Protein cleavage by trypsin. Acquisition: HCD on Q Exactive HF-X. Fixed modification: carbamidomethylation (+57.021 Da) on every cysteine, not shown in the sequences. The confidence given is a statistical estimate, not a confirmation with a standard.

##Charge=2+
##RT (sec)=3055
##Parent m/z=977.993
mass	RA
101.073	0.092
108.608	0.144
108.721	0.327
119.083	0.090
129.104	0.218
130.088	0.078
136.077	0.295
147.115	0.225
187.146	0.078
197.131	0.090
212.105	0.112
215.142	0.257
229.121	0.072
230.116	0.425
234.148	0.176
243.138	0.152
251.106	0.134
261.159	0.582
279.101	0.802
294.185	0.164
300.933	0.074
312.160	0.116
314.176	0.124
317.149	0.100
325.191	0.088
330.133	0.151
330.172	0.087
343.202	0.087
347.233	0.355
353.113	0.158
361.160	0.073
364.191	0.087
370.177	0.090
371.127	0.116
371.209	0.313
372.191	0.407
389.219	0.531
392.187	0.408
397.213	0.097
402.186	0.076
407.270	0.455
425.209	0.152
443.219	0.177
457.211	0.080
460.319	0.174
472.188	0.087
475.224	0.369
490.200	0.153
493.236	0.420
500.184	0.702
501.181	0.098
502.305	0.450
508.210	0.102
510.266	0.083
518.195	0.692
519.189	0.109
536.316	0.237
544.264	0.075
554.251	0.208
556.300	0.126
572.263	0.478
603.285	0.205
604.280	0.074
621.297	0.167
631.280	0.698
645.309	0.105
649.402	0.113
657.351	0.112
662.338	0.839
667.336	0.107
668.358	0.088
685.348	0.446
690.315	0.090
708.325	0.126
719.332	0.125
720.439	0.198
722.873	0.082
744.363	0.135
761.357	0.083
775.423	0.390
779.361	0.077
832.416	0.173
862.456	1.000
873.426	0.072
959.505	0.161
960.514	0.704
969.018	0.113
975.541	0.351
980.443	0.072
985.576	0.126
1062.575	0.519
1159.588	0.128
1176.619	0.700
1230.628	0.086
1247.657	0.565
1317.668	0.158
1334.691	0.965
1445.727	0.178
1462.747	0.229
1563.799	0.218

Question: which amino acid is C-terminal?
K (lysine).

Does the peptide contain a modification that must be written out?
Modifications to report: none.

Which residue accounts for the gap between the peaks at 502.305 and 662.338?
Gap of 160.033 observed, consistent with residue mass 160.031 for cysteine (C) with carbamidomethylation.

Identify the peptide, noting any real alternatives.
- YDITQSANSLSLCIQNK (99%)

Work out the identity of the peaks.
[(101.073, "Q immonium"), (129.104, "y1-18"), (130.088, "y1-17"), (136.077, "Y immonium"), (147.115, "y1"), (187.146, "internal IT-28"), (197.131, "internal IT-18"), (212.105, "internal TQ-18"), (215.142, "internal IT"), (229.121, "internal DI"), (230.116, "internal TQ"), (251.106, "a2"), (261.159, "y2"), (279.101, "b2"), (312.160, "internal DIT-18"), (317.149, "internal TQS"), (325.191, "internal ITQ-18"), (330.172, "internal DIT"), (343.202, "internal ITQ"), (361.160, "internal SLC"), (364.191, "a3"), (371.209, "y3-18"), (372.191, "y3-17"), (389.219, "y3"), (392.187, "b3"), (402.186, "internal CIQ"), (475.224, "b4-18"), (493.236, "b4"), (502.305, "y4"), (603.285, "b5-18"), (621.297, "b5"), (645.309, "y5-17"), (662.338, "y5"), (690.315, "b6-18"), (708.325, "b6"), (722.873, "y13-18^2"), (761.357, "b7-18"), (775.423, "y6"), (779.361, "b7"), (862.456, "y7"), (975.541, "y8"), (980.443, "b9"), (1062.575, "y9"), (1159.588, "y10-17"), (1176.619, "y10"), (1230.628, "y11-17"), (1247.657, "y11"), (1317.668, "y12-17"), (1334.691, "y12"), (1445.727, "y13-17"), (1462.747, "y13"), (1563.799, "y14")]

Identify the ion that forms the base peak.
For m/z 862.456, the assignment is y7: the last 7 residues (SLCIQNK), charge 1+.